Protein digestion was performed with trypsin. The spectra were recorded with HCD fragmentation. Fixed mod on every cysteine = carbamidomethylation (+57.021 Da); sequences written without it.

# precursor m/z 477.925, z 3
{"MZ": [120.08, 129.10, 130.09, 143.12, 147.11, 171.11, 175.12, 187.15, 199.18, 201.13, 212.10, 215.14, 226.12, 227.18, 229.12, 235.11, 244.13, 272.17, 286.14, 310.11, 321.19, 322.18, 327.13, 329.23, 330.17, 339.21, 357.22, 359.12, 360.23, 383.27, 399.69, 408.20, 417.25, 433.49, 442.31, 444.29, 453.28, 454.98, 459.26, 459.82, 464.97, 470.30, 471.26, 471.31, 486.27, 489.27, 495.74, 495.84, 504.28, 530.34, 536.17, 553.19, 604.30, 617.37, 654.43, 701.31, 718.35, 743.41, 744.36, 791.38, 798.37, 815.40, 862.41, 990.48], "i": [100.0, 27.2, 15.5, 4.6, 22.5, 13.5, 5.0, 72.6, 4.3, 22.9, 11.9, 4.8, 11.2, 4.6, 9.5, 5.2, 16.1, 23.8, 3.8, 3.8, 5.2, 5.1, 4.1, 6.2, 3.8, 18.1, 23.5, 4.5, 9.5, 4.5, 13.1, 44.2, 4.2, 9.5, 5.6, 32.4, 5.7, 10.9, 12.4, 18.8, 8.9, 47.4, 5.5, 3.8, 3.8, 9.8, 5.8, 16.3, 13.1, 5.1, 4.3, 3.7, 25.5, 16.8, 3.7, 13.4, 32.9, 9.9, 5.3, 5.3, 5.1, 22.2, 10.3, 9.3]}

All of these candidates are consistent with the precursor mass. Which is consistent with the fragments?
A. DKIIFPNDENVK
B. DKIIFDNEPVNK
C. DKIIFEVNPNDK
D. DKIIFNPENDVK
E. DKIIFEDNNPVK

Option A: DKIIFPNDENVK. Counting the matched b and y ions gives 11 for A, 8 for B, 7 for C, 8 for D and 7 for E.

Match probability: 0.99
Fragment annotation:
  120.08 imm. F
  129.10 y1-H2O
  130.09 y1-NH3
  147.11 y1
  199.18 internal-II-CO
  212.10 internal-PN
  226.12 b2-H2O
  227.18 internal-II
  244.13 b2
  327.13 internal-PND
  339.21 b3-H2O
  357.22 b3
  359.12 internal-NDE
  360.23 y3
  399.69 y7-NH3^2
  408.20 y7^2
  442.31 a4
  453.28 b4-NH3
  470.30 b4
  471.26 y4-H2O
  489.27 y4
  604.30 y5
  617.37 b5
  701.31 y6-NH3
  718.35 y6
  798.37 y7-NH3
  815.40 y7